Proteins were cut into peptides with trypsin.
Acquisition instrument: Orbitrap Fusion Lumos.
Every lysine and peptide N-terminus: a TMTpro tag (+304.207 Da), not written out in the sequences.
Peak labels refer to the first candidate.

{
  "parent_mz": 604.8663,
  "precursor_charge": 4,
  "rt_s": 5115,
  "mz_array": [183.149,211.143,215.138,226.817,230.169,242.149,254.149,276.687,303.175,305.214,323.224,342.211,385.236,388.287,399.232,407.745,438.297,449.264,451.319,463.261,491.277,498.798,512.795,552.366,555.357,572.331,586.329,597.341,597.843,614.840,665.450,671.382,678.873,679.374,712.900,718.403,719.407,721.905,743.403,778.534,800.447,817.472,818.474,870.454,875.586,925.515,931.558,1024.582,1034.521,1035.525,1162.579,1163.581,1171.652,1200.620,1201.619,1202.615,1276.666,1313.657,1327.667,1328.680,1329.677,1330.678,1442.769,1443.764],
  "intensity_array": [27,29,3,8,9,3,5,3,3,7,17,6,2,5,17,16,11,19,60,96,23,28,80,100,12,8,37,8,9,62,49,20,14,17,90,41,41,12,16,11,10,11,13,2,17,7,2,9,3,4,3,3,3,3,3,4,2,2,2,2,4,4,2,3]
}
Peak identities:
int PL-CO 183.149
int PL 211.143
int LT 215.138
y2++ 276.687
whole tag 305.214
b3++ 342.211
b4++ 399.232
y5++ 438.297
y1 451.319
b5++ 463.261
b6++ 512.795
y2 552.366
b2 555.357
b7++ 586.329
b8++ 614.840
y3 665.450
b9++ 671.382
b10-H2O++ 712.900
b10++ 721.905
y4 778.534
y5 875.586
b5 925.515
y14++ 931.558
b6 1024.582
b7 1171.652
Putative peptide: LHQNQVFGLTVPLITK - 0.90
Molecular formula: C100[13C]14H188N24[15N]4O28
Precursor mass error: -5.7 ppm
Bond coverage: 14 of 15
Order taken from the database: L1-H2